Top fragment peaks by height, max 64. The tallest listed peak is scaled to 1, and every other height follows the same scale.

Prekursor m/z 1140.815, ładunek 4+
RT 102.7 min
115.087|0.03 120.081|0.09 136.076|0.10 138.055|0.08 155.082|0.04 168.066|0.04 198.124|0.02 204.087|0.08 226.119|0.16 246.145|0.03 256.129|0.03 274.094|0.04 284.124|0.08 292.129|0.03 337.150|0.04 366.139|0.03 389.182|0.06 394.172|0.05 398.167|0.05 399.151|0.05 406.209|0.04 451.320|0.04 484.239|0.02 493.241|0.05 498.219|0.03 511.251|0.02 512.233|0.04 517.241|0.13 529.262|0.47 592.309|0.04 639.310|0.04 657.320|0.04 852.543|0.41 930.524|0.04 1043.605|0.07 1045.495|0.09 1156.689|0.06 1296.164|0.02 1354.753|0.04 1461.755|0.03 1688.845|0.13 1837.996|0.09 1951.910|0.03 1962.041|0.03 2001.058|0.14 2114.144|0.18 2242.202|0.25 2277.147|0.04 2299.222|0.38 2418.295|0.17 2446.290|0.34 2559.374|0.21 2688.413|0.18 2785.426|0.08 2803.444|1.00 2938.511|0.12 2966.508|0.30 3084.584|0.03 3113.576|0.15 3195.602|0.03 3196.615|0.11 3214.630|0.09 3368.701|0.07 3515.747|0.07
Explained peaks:
ion	m/z
y2 +NL	246.145
y5 +PGE	529.262
y6 +Q	657.320
y9 +PQY	1045.495
b2 +(+304.21)-K(+304.21)D	852.543
b10	1837.996
b11 +Y	2001.058
b12 +L	2114.144
b13 +Q	2242.202
b14 +G	2299.222
b15 +F	2446.290
b16 +L	2559.374
b17 +E	2688.413
b18 +D	2803.444
b19 +Y	2966.508
b20 +F	3113.576
b21 +T	3214.630
b24 +ATE	3515.747
y5-H2O	511.251
y5-NH3	512.233
y6-H2O	639.310
b18-H2O	2785.426
b21-H2O	3196.615
b23-H2O	3368.701
a15	2418.295
a19	2938.511
internal PG	155.082
internal PQ-CO	198.124
internal PQ	226.119
internal PGE	284.124
internal QY	292.129
internal PQY	389.182
internal PGEN	398.167
internal PQYQ	517.241
imm(F)	120.081
imm(Y)	136.076
Call: (+304.21)-K(+304.21)DPEERPTFEYLQGFLEDYFTATEPQYQPGENL
How sure: near certain
PTMs: a TMTpro tag on the N-terminus and a TMTpro tag on K1; Elemental formula: C196[13C]14H305N43[15N]4O66; Theoretical neutral mass: 4559.2306 Da; Explained intensity: 83%; Organism: Rattus norvegicus; Stretches of unproven order: K1-D2, P3-E10, A22-E24, P25-Y27, P29-E31, N32-L33

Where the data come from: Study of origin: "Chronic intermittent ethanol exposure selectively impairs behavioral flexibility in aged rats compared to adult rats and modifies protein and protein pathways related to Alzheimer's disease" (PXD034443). The biological source of the sample is Rattus norvegicus. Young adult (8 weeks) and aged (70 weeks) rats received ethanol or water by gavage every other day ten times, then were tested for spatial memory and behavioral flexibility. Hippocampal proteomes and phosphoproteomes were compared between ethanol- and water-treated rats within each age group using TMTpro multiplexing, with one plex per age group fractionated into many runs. Protease: trypsin. MS instrument: Q Exactive HF.